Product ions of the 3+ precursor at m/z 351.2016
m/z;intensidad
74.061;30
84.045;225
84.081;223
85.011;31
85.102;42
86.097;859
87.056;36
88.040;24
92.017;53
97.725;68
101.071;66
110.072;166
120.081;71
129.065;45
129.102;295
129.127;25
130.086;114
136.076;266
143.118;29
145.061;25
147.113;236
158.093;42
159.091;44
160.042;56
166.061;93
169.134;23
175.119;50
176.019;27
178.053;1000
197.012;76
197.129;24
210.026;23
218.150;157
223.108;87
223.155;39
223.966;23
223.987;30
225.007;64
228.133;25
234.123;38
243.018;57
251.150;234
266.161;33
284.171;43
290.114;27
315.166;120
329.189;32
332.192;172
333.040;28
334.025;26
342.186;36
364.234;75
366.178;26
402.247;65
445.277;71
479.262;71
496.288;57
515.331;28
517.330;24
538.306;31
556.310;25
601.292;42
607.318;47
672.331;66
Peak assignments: 74.061 (y1^2), 84.045 (Imm-Q-NH3), 84.081 (Imm-K-NH3), 86.097 (Imm-L/I), 87.056 (Imm-N), 88.040 (Imm-D), 101.071 (Imm-Q), 110.072 (Imm-H), 129.102 (y1-H2O), 130.086 (y1-NH3), 147.113 (y1), 218.150 (y2), 223.155 (a2), 251.150 (b2), 315.166 (y3-NH3), 332.192 (y3), 364.234 (b3), 366.178 (HLD internal), 445.277 (y4), 479.262 (b4), 556.310 (y5-NH3), 607.318 (b5)
Proposed peptide: IHLDQLNAK 99%
Mods: none
Elemental formula: C46H78N14O14
Error: +0.7 ppm
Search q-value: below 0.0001
Precursor neutral mass: 1050.583 Da

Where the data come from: Species sampled: Arabidopsis thaliana. Digestion of the proteins employed trypsin.